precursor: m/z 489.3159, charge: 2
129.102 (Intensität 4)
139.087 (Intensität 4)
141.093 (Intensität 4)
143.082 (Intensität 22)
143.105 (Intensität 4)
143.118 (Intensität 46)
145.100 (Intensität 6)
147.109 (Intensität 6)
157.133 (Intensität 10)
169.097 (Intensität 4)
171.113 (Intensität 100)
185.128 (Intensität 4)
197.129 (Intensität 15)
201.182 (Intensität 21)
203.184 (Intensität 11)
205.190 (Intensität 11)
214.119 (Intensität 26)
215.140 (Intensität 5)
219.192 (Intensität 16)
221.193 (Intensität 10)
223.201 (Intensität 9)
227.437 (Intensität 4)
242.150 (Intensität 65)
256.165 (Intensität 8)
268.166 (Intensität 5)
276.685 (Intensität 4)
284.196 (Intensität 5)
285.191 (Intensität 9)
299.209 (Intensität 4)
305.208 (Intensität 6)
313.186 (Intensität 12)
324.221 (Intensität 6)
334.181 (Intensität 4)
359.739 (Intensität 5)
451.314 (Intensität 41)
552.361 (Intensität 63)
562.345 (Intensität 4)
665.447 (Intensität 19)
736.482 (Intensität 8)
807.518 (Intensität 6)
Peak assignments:
451.31,y1+
552.36,y2+
665.45,y3+
736.48,y4+
807.52,y5+
171.11,b2+
242.15,b3+
313.19,b4+
359.74,y4-H2O++
143.12,a2+
285.19,a4+
143.08,internal-AA
157.13,internal-AL-CO
185.13,internal-AL
197.13,internal-LT-H2O
214.12,internal-AAA
215.14,internal-LT
256.17,internal-AAL
Sequences that fit:
1. VAAALTK(+304.21)	0.95
Mods: an iTRAQ 8-plex tag on K7; Chemical formula: C37[13C]7H80N11[15N]O12; Precursor error: -5.3 ppm; Intensity explained: 75%; Precursor neutral mass: 976.617 Da; Order not shown by the fragments: V1-A2

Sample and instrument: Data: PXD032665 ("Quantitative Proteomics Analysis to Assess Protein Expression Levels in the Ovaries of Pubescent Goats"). Sample from Capra hircus. The peptides result from digestion with trypsin. Instrument of acquisition: Q Exactive HF.